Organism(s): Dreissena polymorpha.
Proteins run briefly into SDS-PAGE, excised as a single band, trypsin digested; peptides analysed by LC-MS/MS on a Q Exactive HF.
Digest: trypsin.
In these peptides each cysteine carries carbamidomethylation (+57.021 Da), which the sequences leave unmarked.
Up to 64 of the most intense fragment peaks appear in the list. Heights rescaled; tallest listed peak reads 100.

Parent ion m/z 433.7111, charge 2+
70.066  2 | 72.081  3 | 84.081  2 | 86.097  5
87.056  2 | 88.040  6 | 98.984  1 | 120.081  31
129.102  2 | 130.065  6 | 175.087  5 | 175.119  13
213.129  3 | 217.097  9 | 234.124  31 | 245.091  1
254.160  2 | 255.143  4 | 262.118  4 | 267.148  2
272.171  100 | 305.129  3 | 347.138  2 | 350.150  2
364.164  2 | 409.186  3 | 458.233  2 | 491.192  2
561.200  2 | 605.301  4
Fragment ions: 70.066 immonium P | 87.056 a1 | 88.040 immonium D | 120.081 immonium F | 175.119 y1 | 234.124 a2 | 245.091 b2-NH3 | 254.160 y2-H2O | 255.143 y2-NH3 | 262.118 b2 | 272.171 y2 | 409.186 b3 | 458.233 y4 | 605.301 y5
Sequence: NFFADPR (prob. 95%)
PTMs: none
Calculated monoisotopic mass: 865.4083 Da
Intensity explained: 80%
Bond coverage: 4 of 6
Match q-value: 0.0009
Measured neutral mass: 865.408 Da
Order not shown by the fragments: N1-F2, A4-D5